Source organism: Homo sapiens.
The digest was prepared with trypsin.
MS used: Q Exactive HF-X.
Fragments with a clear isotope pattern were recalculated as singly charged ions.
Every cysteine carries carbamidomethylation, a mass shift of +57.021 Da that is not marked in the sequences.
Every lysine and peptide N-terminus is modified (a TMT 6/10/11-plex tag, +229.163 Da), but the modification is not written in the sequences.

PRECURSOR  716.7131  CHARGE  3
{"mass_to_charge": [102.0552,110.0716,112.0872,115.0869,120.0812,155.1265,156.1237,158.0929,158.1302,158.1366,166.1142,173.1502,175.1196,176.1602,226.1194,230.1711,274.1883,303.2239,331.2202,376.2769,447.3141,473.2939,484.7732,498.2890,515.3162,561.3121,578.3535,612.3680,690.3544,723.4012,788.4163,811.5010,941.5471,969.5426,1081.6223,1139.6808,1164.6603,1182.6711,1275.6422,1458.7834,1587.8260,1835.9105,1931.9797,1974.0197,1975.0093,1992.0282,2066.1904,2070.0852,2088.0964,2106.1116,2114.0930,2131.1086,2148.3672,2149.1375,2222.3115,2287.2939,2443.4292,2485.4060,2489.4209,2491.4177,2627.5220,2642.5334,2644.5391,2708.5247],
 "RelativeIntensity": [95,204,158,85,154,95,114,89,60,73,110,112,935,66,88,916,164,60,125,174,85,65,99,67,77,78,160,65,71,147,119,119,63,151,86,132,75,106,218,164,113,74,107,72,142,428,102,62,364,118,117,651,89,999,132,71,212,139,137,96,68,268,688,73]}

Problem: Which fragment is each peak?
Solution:
| m/z | ion |
|---|---|
| 175.1196 | y1 |
| 230.1711 | tag ion |
| 1458.7834 | b10 |
| 112.0872 | imm R-NH3 |
| 120.0812 | imm F |
| 723.4012 | b4-NH3 |
| 1975.0093 | b14 isotope |
| 331.2202 | y2 |
| 1587.8260 | b11 |
| 166.1142 | y2^2 |
| 1182.6711 | b8 |
| 484.7732 | b6^2 |
| 102.0552 | imm E |
| 158.0929 | y1-NH3 |
| 1081.6223 | b7 |
| 561.3121 | y4 |
| 515.3162 | b2 |
| 1164.6603 | b8-H2O |
| 1974.0197 | b14 |
| 690.3544 | y5 |
| 498.2890 | b2-NH3 |
| 612.3680 | b3 |

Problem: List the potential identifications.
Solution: {"ERPQVELTFEETERR": 0.99}

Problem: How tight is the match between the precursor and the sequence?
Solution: The m/z calculates to 716.7131, so the error is 0.0 ppm.

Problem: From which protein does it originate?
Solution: Large ribosomal subunit protein mL40 (MRPL40, Q9NQ50), residues 100 to 114.